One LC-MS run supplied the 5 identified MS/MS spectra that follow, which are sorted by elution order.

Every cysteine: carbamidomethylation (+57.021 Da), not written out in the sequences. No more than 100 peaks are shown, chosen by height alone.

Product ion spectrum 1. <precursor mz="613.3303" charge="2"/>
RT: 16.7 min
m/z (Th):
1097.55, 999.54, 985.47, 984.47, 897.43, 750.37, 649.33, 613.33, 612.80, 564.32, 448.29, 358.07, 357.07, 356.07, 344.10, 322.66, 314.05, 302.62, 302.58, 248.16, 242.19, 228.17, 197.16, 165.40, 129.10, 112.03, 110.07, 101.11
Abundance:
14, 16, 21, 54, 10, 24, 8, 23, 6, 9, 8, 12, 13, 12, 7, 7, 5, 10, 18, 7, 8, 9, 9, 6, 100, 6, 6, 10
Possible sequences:
- KISFTGSTATGR (0.85)
- KLSFTGSTATGR (0.05)
Ions assigned (first sequence): 101.11 (a1), 242.19 (b2), 613.33 (p²⁺), 649.33 (y7), 750.37 (y8), 897.43 (y9), 984.47 (y10), 985.47 (y10 M+1), 1097.55 (y11)

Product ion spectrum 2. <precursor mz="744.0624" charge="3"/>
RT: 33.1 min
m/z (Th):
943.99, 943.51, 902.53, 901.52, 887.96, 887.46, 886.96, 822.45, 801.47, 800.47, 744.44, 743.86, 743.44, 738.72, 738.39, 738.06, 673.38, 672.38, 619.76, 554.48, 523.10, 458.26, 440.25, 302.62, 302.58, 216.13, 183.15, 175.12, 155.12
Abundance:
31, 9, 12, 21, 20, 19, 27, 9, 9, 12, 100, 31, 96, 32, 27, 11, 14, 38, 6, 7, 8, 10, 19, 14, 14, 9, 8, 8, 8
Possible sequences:
- ESKIEEEELNKTKPIWTR (0.90)
Ions assigned: 175.12 (y1), 216.13 (int SK), 440.25 (b4-H2O), 458.26 (b4), 672.38 (y5), 673.38 (y5 M+1), 738.06 (p-H2O³⁺), 738.39 (p-NH3³⁺), 738.72 (p-NH3³⁺ M+1), 822.45 (y13²⁺), 886.96 (y14²⁺), 887.46 (y14²⁺ M+1), 887.96 (y14²⁺ M+2), 901.52 (y7), 902.53 (y7 M+1), 943.51 (y15²⁺)

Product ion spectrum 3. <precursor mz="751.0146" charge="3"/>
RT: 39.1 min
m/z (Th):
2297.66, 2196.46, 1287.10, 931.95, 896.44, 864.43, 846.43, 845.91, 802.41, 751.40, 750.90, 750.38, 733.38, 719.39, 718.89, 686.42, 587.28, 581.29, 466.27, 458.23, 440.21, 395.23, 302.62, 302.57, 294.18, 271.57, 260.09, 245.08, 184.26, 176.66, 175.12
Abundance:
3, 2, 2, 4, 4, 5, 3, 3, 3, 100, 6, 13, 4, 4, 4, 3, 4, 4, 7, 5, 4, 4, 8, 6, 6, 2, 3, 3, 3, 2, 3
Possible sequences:
- SGDEATSLADYVTRM(ox)PEHQK (0.90)
Ions assigned: 260.09 (b3), 845.91 (y14²⁺), 896.44 (y15²⁺), 931.95 (y16²⁺)

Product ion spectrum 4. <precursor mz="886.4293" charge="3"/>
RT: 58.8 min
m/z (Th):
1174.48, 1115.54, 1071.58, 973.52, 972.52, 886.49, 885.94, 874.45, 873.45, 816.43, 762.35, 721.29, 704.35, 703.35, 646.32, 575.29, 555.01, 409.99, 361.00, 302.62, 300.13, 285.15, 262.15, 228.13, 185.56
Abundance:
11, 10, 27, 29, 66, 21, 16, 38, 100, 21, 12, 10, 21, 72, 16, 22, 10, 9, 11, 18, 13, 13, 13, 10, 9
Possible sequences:
- YTQSNSVCYALNGQVVGLGAGQQSR (0.90)
Ions assigned: 228.13 (int LN), 262.15 (y2), 285.15 (int LNG), 575.29 (y5), 646.32 (y6), 703.35 (y7), 704.35 (y7 M+1), 816.43 (y8), 873.45 (y9), 972.52 (y10), 973.52 (y10 M+1), 1071.58 (y11), 1174.48 (b10)

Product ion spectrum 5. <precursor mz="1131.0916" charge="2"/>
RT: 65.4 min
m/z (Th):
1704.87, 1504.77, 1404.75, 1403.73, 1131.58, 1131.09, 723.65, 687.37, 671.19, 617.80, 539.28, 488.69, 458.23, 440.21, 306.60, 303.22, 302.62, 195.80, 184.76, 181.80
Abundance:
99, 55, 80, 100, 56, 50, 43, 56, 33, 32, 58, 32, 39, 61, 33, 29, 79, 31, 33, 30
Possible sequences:
- (ac)-SVQTVSITPFTDQKPGTSGLR (0.90)
Ions assigned: 440.21 (b4-H2O), 458.23 (b4), 539.28 (b5-H2O), 687.37 (y7), 1131.09 (p²⁺), 1131.58 (p²⁺ M+1), 1403.73 (y13), 1504.77 (y14), 1704.87 (y16)

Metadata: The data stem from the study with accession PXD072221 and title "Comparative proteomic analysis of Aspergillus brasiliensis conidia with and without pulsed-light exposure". The sample material stems from Aspergillus brasiliensis CBS 101740. Digest: trypsin. The data come from Q Exactive HF.